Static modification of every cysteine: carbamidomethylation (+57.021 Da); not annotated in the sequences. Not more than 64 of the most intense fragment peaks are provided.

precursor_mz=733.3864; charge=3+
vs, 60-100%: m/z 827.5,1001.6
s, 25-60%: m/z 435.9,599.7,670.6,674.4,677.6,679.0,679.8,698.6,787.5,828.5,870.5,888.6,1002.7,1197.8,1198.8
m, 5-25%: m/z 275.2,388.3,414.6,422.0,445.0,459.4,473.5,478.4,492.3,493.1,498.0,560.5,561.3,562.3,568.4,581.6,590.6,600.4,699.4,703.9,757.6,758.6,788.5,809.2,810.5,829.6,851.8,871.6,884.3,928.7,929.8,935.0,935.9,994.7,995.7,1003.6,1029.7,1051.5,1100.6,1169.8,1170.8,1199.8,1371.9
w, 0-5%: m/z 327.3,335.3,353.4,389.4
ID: [Formyl]-RSSSDLITLPATTPPCPTKK
Estimated probability: 35%
Could also be: RSS[Formyl]SDLITLPATTPPCPTKK (confidence 20%); RS[Formyl]SSDLITLPATTPPCPTKK (confidence 20%); RSSS[Formyl]DLITLPATTPPCPTKK (confidence 20%)
Too few site-determining ions to place the modification firmly.
Taxon: Homo sapiens | Measured neutral mass: 2197.137 Da
Labelled peaks for the leading candidate: y(7) = 827.5; b(9) = 1001.6; b(9) isotope = 1002.7; y(11) = 1197.8; b(8)-H2O = 870.5; y(7) isotope = 828.5; y(11) 2+ = 599.7; b(6) = 674.4; y(11) isotope = 1198.8; b(13)-H2O 2+ = 677.6; b(7) = 787.5; b(8) = 888.6; b(5) = 561.3; y(8) = 928.7; b(8) 2+ = 445.0; y(11)-H2O 2+ = 590.6; y(7) 2+ = 414.6; y(9) = 1029.7; y(8) isotope = 929.8; y(7)-NH3 or y(15)-H2O 2+ = 810.5; b(7) isotope = 788.5; y(2) = 275.2; y(10) = 1100.6; b(11) = 1169.8; y(4) = 473.5; b(5) isotope = 562.3; b(11) isotope = 1170.8; b(13) = 1371.9

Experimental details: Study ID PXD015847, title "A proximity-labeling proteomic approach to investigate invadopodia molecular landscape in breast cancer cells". Sample organism: Homo sapiens. Experimental condition: strain: MDA-MB-231; material: cells; extract: avidin pulldown of biotinylated proteins. Protein cleavage by trypsin. The experiment used LTQ Orbitrap Velos as its mass spectrometer. Fragment tolerance: 0.5 m/z.